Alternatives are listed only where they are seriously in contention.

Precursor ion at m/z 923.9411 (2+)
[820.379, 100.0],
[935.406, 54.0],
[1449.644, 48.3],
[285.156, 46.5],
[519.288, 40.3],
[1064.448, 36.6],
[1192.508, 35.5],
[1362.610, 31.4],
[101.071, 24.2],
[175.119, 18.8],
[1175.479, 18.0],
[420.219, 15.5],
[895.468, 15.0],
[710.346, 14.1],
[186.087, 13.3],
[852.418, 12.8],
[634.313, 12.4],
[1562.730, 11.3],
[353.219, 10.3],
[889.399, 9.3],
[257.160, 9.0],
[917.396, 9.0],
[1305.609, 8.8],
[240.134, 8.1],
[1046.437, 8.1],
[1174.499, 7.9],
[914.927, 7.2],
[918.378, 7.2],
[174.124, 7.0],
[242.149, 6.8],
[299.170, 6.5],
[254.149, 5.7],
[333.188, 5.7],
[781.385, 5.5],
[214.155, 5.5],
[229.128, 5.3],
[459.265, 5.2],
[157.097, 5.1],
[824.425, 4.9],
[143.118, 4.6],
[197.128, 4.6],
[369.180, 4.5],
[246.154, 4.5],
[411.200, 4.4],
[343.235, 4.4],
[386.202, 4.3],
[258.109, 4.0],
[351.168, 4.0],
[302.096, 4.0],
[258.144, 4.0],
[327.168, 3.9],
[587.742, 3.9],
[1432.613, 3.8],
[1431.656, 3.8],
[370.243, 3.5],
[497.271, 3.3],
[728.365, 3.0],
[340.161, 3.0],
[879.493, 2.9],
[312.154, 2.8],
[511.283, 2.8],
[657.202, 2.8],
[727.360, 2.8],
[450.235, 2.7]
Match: VGQLSGIQEN[+0.9840]GEDVSSAR
Estimated confidence: very high
Formula: C74H123N23O32
Mass error: -1.5 ppm
Intensity explained: 78%
Backbone bonds with an ion: 14 of 17
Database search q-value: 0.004
From protein: Probable translation initiation factor IF-2 (infB, A0A8T5C3N7)
Neutral mass: 1845.868 Da
Residues the ladder does not order: V1-G2, G6-I7, G11-E12
Marked peaks:
[820.379, 100.0] (y8),
[935.406, 54.0] (y9),
[1449.644, 48.3] (y14),
[285.156, 46.5] (b3),
[519.288, 40.3] (y5),
[1064.448, 36.6] (y10),
[1192.508, 35.5] (y11),
[1362.610, 31.4] (y13),
[101.071, 24.2] (immonium Q),
[175.119, 18.8] (y1),
[1175.479, 18.0] (y11-NH3),
[420.219, 15.5] (y4),
[895.468, 15.0] (none),
[710.346, 14.1] (none),
[186.087, 13.3] (internal GQ),
[852.418, 12.8] (none),
[634.313, 12.4] (y6),
[1562.730, 11.3] (y15),
[353.219, 10.3] (none),
[889.399, 9.3] (none),
[257.160, 9.0] (a3),
[917.396, 9.0] (y9-H2O),
[1305.609, 8.8] (none),
[240.134, 8.1] (internal LSG-H2O),
[1046.437, 8.1] (y10-H2O),
[1174.499, 7.9] (y11-H2O),
[914.927, 7.2] (none),
[918.378, 7.2] (y9-NH3),
[174.124, 7.0] (none),
[242.149, 6.8] (internal QL),
[299.170, 6.5] (internal GQL),
[254.149, 5.7] (none),
[333.188, 5.7] (y3),
[781.385, 5.5] (none),
[214.155, 5.5] (internal QL-CO),
[229.128, 5.3] (y2-NH3),
[459.265, 5.2] (none),
[157.097, 5.1] (b2),
[824.425, 4.9] (none),
[143.118, 4.6] (none),
[197.128, 4.6] (none),
[369.180, 4.5] (none),
[246.154, 4.5] (y2),
[411.200, 4.4] (none),
[343.235, 4.4] (none),
[386.202, 4.3] (internal GQLS),
[258.109, 4.0] (internal QE),
[351.168, 4.0] (none),
[302.096, 4.0] (internal EN[+0.9840]G),
[258.144, 4.0] (internal LSG),
[327.168, 3.9] (none),
[587.742, 3.9] (none),
[1432.613, 3.8] (y14-NH3),
[1431.656, 3.8] (none),
[370.243, 3.5] (none),
[497.271, 3.3] (none),
[728.365, 3.0] (none),
[340.161, 3.0] (none),
[879.493, 2.9] (none),
[312.154, 2.8] (none),
[511.283, 2.8] (none),
[657.202, 2.8] (none),
[727.360, 2.8] (none),
[450.235, 2.7] (none)

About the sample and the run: Sample species: Haloferax volcanii. The sample: material: cytoplasmic extract, nickel affinity eluate; extract: His6-tag co-affinity isolation, tryptic digest. The digesting enzyme was trypsin. The peptide ions were fragmented by HCD; the mass spectrometer was LTQ Orbitrap Velos.